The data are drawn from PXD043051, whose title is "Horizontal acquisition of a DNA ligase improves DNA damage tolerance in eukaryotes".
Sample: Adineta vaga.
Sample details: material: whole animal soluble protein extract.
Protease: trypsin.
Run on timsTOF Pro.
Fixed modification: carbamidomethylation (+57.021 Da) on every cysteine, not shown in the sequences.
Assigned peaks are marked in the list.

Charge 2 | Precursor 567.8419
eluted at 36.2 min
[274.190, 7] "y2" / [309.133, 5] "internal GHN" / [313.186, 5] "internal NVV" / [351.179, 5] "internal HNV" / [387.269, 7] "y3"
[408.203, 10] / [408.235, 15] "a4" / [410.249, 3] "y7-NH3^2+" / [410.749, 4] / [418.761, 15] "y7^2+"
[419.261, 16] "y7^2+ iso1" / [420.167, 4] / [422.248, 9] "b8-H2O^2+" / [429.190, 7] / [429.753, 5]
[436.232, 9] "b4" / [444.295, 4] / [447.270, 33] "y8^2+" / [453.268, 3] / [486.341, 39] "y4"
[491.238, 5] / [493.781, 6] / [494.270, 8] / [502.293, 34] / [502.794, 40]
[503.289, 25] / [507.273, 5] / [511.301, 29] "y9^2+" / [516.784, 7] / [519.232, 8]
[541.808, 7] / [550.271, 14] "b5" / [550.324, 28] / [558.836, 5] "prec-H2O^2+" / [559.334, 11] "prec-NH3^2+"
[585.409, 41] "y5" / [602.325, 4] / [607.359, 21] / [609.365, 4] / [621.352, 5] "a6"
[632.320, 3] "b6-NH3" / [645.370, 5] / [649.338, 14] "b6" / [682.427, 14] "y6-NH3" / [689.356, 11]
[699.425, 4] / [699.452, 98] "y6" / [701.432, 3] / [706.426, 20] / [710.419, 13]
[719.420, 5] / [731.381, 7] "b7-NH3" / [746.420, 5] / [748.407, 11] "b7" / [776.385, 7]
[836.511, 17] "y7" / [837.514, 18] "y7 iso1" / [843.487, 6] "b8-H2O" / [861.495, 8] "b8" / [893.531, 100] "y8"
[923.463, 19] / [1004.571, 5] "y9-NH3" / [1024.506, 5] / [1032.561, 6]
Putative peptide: LQGHNVVIVR (prob. 0.99)
Modified residues: none; Chemical formula: C50H87N17O13; Calculated monoisotopic mass: 1133.6669 Da; Precursor mass error: +2.0 ppm; Cleavages seen: 8 of 9; Observed mass: 1133.669 Da